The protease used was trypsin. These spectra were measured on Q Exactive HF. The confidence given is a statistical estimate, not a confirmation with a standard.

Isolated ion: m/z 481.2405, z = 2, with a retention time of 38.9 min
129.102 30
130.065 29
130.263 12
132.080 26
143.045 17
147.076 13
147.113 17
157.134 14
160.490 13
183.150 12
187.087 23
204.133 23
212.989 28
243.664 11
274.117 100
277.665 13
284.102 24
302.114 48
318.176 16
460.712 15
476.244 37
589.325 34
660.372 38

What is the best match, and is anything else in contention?
DWALGTNGK
Confidence: firm, 99%

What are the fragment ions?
{"147.113": "y1", "204.133": "y2", "318.176": "y3", "476.244": "y5", "589.325": "y6", "660.372": "y7", "302.114": "b2", "129.102": "y1-H2O", "284.102": "b2-H2O", "274.117": "a2"}